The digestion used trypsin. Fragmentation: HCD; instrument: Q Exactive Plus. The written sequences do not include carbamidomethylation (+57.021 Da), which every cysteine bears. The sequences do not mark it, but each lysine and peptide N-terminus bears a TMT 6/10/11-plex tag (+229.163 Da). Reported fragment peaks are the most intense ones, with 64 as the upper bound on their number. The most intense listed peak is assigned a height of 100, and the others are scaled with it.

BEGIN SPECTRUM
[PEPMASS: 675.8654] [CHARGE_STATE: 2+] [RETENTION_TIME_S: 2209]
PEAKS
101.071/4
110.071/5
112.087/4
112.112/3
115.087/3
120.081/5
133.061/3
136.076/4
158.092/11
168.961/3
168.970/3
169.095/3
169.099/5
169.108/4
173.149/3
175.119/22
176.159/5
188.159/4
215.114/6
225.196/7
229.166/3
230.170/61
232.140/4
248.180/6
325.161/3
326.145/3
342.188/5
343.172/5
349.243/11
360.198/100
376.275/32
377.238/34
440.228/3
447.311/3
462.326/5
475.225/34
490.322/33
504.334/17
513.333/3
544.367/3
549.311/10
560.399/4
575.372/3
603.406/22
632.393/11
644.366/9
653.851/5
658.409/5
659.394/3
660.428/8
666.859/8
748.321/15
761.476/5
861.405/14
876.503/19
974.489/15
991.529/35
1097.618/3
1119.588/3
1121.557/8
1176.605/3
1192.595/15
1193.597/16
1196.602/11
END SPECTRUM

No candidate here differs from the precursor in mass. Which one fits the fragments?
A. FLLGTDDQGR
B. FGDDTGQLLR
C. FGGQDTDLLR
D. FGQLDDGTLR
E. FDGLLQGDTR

Choice A (FLLGTDDQGR). b and y ions matched in the spectrum: 16 for A, 4 for B, 4 for C, 4 for D and 4 for E.

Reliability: near certain, 99%
Annotation: 360.198: y3; 230.170: intact tag; 991.529: b7; 377.238: b1; 475.225: y4; 490.322: b2; 175.119: y1; 603.406: b3; 876.503: b6; 748.321: y7; 974.489: y9; 861.405: y8; 158.092: y1-NH3; 349.243: a1; 660.428: b4; 666.859: parent-H2O++; 215.114: y2-NH3; 462.326: a2; 342.188: y3-H2O; 343.172: y3-NH3; 761.476: b5; 120.081: immonium F; 232.140: y2; 101.071: immonium Q; 112.087: immonium R-NH3; 1119.588: b8; 1176.605: b9